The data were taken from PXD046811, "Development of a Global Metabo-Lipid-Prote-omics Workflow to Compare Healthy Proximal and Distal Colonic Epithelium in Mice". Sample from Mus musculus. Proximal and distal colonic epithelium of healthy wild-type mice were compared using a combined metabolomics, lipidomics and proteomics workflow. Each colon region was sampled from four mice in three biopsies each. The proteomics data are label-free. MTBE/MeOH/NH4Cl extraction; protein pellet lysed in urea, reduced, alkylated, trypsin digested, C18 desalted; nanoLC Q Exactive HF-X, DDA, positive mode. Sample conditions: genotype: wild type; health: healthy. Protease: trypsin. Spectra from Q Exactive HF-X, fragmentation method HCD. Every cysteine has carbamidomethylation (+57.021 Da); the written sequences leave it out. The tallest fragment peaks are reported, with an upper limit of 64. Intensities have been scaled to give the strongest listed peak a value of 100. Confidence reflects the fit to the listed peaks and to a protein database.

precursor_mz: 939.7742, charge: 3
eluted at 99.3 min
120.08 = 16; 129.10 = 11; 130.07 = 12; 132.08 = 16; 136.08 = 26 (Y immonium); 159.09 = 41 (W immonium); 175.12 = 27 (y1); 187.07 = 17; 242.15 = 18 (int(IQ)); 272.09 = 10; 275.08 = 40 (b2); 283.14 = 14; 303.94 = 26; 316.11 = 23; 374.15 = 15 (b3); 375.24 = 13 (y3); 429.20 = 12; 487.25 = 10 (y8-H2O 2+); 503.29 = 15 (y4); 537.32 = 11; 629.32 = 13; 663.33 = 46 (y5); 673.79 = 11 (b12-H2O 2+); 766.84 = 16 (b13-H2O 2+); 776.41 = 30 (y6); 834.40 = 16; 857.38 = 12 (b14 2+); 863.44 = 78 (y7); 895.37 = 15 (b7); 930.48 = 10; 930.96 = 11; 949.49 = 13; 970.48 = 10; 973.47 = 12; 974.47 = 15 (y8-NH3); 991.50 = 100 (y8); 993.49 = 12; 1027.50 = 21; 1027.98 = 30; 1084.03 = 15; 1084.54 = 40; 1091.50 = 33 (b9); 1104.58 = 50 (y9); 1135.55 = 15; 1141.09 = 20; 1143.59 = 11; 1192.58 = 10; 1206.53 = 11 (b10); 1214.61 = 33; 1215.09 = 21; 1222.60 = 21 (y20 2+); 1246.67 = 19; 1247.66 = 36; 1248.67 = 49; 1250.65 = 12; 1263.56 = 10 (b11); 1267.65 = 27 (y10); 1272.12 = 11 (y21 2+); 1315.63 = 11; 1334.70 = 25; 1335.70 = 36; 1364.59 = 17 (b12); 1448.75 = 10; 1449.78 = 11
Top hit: NCVSYRDPVN[+0.9840]GTWYIQSLCQSLR
Posterior probability: 99%
Modified residues: deamidation on N10
Chemical formula: C121H185N35O39S2
Monoisotopic mass: 2816.3010 Da
Precursor mass error: -0.1 ppm
Share of listed intensity explained: 51%
Organism: Mus musculus